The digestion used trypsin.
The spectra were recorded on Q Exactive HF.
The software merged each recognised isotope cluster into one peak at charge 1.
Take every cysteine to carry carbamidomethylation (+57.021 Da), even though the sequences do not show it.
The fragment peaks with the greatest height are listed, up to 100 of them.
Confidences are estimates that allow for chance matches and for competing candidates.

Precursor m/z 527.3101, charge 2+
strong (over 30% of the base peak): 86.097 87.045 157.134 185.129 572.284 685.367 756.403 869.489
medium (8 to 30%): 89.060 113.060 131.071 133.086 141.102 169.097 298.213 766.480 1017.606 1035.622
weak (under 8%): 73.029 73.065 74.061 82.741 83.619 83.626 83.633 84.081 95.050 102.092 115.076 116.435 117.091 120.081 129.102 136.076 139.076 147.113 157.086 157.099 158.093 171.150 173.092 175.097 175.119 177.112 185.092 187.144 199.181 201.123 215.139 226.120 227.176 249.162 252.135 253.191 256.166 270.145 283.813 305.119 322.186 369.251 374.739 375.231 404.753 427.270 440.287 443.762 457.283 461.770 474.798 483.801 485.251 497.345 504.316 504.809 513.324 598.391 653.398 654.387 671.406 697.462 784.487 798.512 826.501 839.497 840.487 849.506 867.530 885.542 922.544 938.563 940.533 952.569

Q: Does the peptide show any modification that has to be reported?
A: Nope.

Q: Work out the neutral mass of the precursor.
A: From (m/z − 1.00728) × 2 we get 1052.606 Da.

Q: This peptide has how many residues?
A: The peptide has 9 residues.

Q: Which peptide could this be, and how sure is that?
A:
- ALIALSYFR 99%

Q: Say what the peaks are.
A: y1+ (175.119); y2+ (322.186); y3+ (485.251); y4+ (572.284); y5+ (685.367); y6+ (756.403); y7+ (869.489); b2+ (185.129); b3+ (298.213); b4+ (369.251); y1-NH3+ (158.093); a2+ (157.134); int(LI-CO) (199.181); int(LS) (201.123); int(LI) (227.176); immonium L/I (86.097); immonium F (120.081); immonium Y (136.076)

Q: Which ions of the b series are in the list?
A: b2, b3 and b4.

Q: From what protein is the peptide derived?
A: (thale cress) hypothetical protein (AXX17_At5g56720, A0A178UDG0), residues 29 to 37.

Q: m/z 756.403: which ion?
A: The peak at m/z 756.403 is the ion y6+, which here means the last 6 residues (ALSYFR), charge 1+.

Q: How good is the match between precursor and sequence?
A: Error in ppm: +3.6 (calculated m/z 527.3082).